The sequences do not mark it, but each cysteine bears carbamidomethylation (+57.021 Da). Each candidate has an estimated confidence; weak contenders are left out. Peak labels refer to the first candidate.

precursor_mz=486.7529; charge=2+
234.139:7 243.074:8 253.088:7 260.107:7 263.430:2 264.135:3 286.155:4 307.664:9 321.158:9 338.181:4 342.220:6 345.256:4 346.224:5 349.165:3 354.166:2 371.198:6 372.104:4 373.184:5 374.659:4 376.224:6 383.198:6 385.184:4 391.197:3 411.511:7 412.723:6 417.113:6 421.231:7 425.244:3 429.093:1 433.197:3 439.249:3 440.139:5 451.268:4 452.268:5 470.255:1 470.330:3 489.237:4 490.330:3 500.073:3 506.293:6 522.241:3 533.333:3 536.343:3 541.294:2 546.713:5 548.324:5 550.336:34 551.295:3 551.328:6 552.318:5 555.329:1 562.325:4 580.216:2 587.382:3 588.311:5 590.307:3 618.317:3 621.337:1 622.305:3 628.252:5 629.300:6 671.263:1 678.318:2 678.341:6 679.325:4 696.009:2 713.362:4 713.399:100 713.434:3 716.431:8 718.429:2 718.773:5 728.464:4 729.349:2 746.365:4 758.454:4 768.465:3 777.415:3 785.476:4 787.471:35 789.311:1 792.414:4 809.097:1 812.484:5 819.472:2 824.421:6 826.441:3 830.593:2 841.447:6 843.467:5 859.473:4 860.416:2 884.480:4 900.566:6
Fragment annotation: 338.181 -> y2 +YR | 451.268 -> y3 +L | 550.336 -> y4 +V | 713.399 -> y5 +Y | 841.447 -> y6 +Q | 421.231 -> y6^2 | 260.107 -> b2 +MQ | 522.241 -> b4 +YV | 321.158 -> y2-17 | 824.421 -> y6-17 | 412.723 -> y6-17^2 | 376.224 -> internal-YVL | 391.197 -> internal-QYV
Sequence: MQYVLYR
Certainty: 0.99
Calculated mass: 971.4899 Da | Taxon: Brucella abortus | Residues whose order the peaks leave open: Y6-R7

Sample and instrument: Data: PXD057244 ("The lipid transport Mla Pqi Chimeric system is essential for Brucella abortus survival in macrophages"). The sample derives from Brucella abortus. Sample conditions: material: cell lysate; extract: Strep-tag affinity pull-down of MpcA (MagStrep XT beads). Cleavage enzyme: trypsin. The mass spectrometer was timsTOF Pro.